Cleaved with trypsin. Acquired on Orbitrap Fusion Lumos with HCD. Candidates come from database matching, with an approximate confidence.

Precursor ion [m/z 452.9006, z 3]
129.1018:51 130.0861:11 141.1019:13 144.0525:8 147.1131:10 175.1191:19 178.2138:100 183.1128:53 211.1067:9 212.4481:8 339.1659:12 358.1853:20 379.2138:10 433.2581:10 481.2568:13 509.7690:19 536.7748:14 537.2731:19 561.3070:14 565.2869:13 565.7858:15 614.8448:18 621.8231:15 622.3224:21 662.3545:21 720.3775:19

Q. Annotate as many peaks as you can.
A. 175.1191 -> y1 +R, 561.3070 -> y4 +EKE, 662.3545 -> y5 +T, 509.7690 -> y7²⁺ +NK[+114.0429], 211.1067 -> b2 +[-17.0265]-QV, 339.1659 -> b3 +Q, 565.2869 -> y8-NH3²⁺, 183.1128 -> a2, 565.7858 -> y8-NH3²⁺ iso1

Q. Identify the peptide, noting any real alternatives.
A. [-17.0265]-QVQNK[+114.0429]TEKER, probability 98%

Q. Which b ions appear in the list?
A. b2 and b3.

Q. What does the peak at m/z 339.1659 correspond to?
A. The ion observed at m/z 339.1659 is b3. It represents the first 3 residues (QVQ), charge 1+.